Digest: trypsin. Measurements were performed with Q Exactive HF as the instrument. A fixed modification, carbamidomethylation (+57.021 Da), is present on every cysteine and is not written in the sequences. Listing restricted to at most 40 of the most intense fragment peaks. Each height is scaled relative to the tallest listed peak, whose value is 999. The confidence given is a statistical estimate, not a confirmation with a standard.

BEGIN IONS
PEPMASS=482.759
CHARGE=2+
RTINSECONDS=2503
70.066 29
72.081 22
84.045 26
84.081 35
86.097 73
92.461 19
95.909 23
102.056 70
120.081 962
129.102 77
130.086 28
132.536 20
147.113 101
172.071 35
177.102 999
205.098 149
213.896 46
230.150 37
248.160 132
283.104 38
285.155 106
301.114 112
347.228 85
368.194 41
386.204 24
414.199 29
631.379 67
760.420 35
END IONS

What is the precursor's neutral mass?
The value is 963.503 Da, the product of (m/z − 1.00728) and 2.

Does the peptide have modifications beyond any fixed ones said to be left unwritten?
No, none to report.

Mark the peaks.
177.102 a2 | 120.081 imm. F | 205.098 b2 | 248.160 y2 | 301.114 int EGN | 285.155 int GNI | 147.113 y1 | 347.228 y3 | 129.102 y1-H2O | 86.097 imm. L/I | 102.056 imm. E | 631.379 y6 | 283.104 int EGN-H2O | 230.150 y2-H2O | 172.071 int GN | 84.081 imm. K-NH3 | 760.420 y7 | 414.199 int EGNI | 130.086 y1-NH3 | 84.045 imm. E-H2O | 72.081 imm. V

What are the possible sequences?
GFEGNIVTK
Confidence in the match: 99%
Other possibilities: n/a

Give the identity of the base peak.
That's a2 at m/z 177.102, in other words the first 2 residues (GF), charge 1+, minus CO.